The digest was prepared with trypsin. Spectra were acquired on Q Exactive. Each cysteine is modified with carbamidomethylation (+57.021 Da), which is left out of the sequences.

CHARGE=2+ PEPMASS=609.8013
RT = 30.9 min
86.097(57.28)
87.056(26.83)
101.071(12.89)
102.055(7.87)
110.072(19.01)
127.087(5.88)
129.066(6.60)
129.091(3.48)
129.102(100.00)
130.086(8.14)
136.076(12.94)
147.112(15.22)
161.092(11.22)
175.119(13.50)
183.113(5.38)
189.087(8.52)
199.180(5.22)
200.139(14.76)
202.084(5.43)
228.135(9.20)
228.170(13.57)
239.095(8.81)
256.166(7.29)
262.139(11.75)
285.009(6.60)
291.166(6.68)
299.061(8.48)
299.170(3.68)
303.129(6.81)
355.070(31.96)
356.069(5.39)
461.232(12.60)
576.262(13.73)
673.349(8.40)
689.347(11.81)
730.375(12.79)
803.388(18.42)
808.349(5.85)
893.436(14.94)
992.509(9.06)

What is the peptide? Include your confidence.
TSNLNLDAQDK [firm, 99%]

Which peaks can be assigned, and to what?
147.112 -> y1 +K; 262.139 -> y2 +D; 461.232 -> y4 +AQ; 576.262 -> y5 +D; 689.347 -> y6 +L; 803.388 -> y7 +N; 189.087 -> b2 +TS; 303.129 -> b3 +N; 129.102 -> y1-H2O; 130.086 -> y1-NH3; 161.092 -> a2; 86.097 -> immonium L/I; 87.056 -> immonium N; 101.071 -> immonium Q
Probable co-eluting peptide: VKVYGPGLDSGK/2 at m/z 610.34, with 228.170 -> b2; 291.166 -> y3; 673.349 -> y7; 730.375 -> y8; 893.436 -> y9; 992.509 -> y10